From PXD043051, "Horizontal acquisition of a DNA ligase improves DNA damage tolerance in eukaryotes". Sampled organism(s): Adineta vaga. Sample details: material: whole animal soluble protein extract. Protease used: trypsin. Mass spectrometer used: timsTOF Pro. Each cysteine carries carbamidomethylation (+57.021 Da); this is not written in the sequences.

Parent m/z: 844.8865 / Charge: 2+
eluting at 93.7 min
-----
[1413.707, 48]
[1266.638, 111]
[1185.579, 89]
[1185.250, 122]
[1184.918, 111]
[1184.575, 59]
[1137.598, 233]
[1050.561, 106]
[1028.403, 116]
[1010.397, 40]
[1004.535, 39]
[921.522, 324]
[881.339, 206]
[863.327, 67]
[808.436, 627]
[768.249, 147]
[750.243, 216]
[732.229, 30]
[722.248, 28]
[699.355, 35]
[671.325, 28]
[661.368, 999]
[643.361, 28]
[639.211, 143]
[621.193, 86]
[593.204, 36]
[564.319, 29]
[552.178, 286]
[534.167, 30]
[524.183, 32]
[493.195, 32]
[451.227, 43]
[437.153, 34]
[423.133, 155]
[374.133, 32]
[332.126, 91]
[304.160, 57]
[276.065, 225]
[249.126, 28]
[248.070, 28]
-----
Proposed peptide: DCFESELFPLFER - very strong
Modified residues: only the fixed ones
Monoisotopic mass: 1687.7552 Da
Explained intensity: 86%
Cleavages seen: 10 of 12
Measured neutral mass: 1687.758 Da
Order not fixed by the main ion series: D1-C2, E12-R13
Ions assigned: 248.070: a2 | 276.065: b2 | 304.160: y2 | 423.133: b3 | 437.153: internal CFE | 451.227: y3 | 493.195: internal FESE | 524.183: a4 | 534.167: b4-H2O | 552.178: b4 | 564.319: y4 | 621.193: b5-H2O | 639.211: b5 | 643.361: y5-H2O | 661.368: y5 | 750.243: b6-H2O | 768.249: b6 | 808.436: y6 | 863.327: b7-H2O | 881.339: b7 | 921.522: y7 | 1010.397: b8-H2O | 1028.403: b8 | 1050.561: y8 | 1137.598: y9 | 1266.638: y10 | 1413.707: y11